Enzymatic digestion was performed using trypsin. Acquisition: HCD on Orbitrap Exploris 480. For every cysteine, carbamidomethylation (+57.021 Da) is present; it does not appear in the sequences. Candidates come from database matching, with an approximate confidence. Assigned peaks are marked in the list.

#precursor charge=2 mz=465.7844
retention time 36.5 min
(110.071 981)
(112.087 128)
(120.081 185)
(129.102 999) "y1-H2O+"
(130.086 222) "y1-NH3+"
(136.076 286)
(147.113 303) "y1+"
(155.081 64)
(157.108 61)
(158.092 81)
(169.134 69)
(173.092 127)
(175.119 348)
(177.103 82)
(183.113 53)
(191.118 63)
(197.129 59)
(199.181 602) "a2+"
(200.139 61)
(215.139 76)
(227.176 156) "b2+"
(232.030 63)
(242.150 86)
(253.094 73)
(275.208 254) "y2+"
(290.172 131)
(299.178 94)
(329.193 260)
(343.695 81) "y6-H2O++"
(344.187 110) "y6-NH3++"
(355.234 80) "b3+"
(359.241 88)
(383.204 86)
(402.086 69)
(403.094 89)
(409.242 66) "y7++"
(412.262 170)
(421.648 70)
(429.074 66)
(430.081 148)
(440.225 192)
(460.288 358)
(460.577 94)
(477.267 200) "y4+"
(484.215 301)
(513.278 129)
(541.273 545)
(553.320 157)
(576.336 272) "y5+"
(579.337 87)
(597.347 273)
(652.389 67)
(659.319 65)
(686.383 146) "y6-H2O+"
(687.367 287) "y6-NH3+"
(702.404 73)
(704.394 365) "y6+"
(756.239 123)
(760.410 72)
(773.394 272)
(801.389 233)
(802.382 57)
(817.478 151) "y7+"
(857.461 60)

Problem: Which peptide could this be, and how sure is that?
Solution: {"LLQVSDKK": "99%"}
Likely co-fragmented peptide: RPTGEPYHTAIR/3 at m/z 466.58, with y1+ (175.119) | y3+ (359.241) | y4+ (460.288) | b5+ (541.273) | y5+ (597.347) | y6+ (760.410) | b7+ (801.389) | y7+ (857.461)